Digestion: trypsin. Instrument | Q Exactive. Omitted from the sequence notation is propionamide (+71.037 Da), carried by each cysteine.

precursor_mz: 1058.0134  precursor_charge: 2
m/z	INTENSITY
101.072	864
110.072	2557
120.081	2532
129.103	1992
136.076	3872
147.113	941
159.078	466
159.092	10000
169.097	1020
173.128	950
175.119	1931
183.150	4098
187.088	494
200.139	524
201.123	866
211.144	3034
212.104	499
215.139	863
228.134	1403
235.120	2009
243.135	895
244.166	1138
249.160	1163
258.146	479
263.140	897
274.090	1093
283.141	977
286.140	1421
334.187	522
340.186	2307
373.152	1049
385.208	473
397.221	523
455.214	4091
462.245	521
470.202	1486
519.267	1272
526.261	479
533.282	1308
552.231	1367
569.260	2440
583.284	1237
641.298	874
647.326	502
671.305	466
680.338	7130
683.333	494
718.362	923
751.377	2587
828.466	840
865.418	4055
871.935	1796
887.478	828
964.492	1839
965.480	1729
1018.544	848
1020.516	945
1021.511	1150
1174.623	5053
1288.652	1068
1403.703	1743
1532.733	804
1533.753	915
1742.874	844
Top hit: GEWPLEDNPLVNAPHVQAE (prob. 99%)
Modified residues: none; Chemical formula: C94H139N25O31; Theoretical neutral mass: 2114.0069 Da; Bonds covered: 11 of 18; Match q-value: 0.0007; Neutral mass: 2114.012 Da; Order taken from the database: G1-W3, P9-L10, H15-E19
Annotation:
101.072,imm(Q)
110.072,imm(H)
159.078,a2
159.092,imm(W)
169.097,int AP
183.150,int PL-CO
200.139,int VQ-CO
211.144,int PL
212.104,int NP
215.139,int LE-CO
228.134,int VQ
235.120,int PH
243.135,int LE
283.141,int NAP
334.187,int PHV
340.186,int PLE
373.152,b3
455.214,int PLED
462.245,int PHVQ
470.202,b4
533.282,int PHVQA
569.260,int PLEDN
583.284,b5
680.338,y6
751.377,y7
865.418,y8
871.935,y16^2
964.492,y9
1174.623,y11
1288.652,y12
1403.703,y13
1532.733,b14
1742.874,y16